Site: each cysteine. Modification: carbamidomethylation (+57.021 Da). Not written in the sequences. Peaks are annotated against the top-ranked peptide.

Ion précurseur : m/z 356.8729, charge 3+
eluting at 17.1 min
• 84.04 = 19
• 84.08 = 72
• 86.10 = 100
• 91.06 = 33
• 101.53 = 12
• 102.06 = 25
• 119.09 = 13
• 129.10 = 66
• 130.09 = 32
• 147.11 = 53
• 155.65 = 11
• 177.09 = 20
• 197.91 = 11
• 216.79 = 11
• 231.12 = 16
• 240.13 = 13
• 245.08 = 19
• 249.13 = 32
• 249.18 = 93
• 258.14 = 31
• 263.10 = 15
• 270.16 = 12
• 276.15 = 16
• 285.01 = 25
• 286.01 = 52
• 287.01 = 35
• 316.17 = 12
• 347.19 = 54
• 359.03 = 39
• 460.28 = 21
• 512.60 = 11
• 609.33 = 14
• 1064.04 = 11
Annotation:
84.04 immonium E-H2O
84.08 immonium K-NH3
86.10 immonium L/I
102.06 immonium E
129.10 y1-H2O
130.09 y1-NH3
147.11 y1
249.13 b2-NH3
258.14 y2-H2O
276.15 y2
347.19 y3
460.28 y4
609.33 b5
Likeliest peptide: KHLTELAEK
Certainty: confident
PTMs: none
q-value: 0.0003
Measured neutral mass: 1067.597 Da

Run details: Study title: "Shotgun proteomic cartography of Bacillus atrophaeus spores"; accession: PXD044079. The sample is from Bacillus atrophaeus ATCC 9372. Sample conditions: strain: ATCC 9372; material: spores; extract: SDS-PAGE single band, trypsin digest. Digestion protease: trypsin. The instrument in this experiment was Q Exactive HF.